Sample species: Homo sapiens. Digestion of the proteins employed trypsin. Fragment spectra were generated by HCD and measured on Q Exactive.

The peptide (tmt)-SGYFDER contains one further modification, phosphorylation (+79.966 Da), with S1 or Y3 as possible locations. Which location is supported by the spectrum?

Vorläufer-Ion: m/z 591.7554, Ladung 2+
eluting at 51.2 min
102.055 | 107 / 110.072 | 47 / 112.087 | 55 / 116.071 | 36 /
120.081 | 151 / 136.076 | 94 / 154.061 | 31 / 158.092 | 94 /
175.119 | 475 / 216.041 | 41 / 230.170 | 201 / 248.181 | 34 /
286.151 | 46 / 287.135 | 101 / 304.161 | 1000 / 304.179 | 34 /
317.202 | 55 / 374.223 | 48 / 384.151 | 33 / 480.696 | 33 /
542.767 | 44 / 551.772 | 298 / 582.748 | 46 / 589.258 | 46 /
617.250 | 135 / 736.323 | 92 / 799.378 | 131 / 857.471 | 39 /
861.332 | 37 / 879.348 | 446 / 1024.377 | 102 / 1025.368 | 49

There is a fit between b1 at 317.202 and b2 at 374.223 and Y3, and none between b1 at 317.202 and b2 at 374.223 and S1. Y3 carries the modification: (tmt)-SGY(ph)FDER.

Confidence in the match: secure, 99%
Matched peaks: 102.055 -> immonium E, 112.087 -> immonium R-NH3, 120.081 -> immonium F, 136.076 -> immonium Y, 158.092 -> y1-NH3, 175.119 -> y1, 216.041 -> immonium Y(ph), 230.170 -> cleaved tag, 286.151 -> y2-H2O, 287.135 -> y2-NH3, 304.161 -> y2, 317.202 -> b1, 374.223 -> b2, 542.767 -> parent-H3PO4++, 582.748 -> parent-H2O++, 589.258 -> a3, 617.250 -> b3, 861.332 -> b5-H2O, 879.348 -> b5